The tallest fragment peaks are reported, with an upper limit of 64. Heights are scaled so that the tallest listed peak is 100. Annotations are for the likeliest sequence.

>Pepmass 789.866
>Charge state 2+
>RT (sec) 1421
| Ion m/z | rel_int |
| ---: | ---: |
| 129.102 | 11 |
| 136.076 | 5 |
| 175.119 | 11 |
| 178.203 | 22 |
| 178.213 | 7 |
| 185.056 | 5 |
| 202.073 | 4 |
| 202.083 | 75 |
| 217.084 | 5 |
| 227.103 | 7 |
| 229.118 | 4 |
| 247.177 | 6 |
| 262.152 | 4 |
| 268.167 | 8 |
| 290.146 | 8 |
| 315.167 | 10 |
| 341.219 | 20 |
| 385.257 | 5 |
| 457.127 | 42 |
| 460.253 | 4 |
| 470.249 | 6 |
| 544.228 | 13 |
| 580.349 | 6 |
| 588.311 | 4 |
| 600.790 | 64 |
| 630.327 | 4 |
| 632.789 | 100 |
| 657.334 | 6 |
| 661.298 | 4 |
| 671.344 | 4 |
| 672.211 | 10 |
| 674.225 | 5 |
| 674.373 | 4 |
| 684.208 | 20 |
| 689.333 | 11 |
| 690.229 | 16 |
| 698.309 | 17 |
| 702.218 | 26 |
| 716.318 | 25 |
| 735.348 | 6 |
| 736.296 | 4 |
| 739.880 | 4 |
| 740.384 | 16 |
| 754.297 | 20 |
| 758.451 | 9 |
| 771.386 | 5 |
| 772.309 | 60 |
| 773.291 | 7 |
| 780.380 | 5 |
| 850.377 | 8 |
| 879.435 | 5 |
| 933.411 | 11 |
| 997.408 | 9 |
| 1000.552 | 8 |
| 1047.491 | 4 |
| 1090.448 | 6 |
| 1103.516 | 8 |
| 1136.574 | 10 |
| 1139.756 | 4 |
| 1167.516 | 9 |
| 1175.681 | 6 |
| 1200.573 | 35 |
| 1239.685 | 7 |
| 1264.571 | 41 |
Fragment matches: 175.12 = y1 +R, 290.15 = y2 +D, 460.25 = y4 +AV, 588.31 = y5 +Q, 735.35 = y6 +M[Oxidation], 850.38 = y7 +D, 997.41 = y8 +M[Oxidation], 1167.52 = y10 +GL, 1264.57 = y11 +P, 632.79 = y11++, 689.33 = y12++ +L, 202.08 = b2 +SN, 315.17 = b3 +L, 671.34 = y6-CH4SO, 933.41 = y8-CH4SO, 1103.52 = y10-CH4SO, 1200.57 = y11-CH4SO, 600.79 = y11-CH4SO++, 657.33 = y12-CH4SO++, 185.06 = b2-NH3, 268.17 = int. LPG
Best candidate: SNLPGLM[Oxidation]DM[Oxidation]QAVDR
Conf.: 0.99
Next best: none close
Mods: oxidation on M7 and oxidation on M9
Formula: C63H107N19O24S2
Calculated monoisotopic mass: 1577.7178 Da
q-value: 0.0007
Protein match: Low-density lipoprotein receptor-related protein 4 (LRP4, O75096)
Order not fixed by the main ion series: S1-N2, G5-L6, A11-V12

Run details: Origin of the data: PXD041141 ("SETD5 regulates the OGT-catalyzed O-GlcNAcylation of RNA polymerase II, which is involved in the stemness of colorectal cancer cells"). The sample originates from Homo sapiens. Anti-FLAG immunoprecipitation of SETD5, SDS-PAGE band excision, in-gel tryptic digestion; nanoLC C18 on an Orbitrap Fusion Lumos with HCD and oxonium-ion-triggered EThcD, data-dependent acquisition. Experimental condition: material: cells; genotype: overexpression of Flag-tagged SETD5 and OGT; treatment: Thiamet-G (OGA inhibitor); extract: anti-FLAG immunoprecipitation, SETD5 gel band in-gel tryptic digest. Digestion protease: trypsin. Spectra from Orbitrap Fusion Lumos, fragmentation method HCD.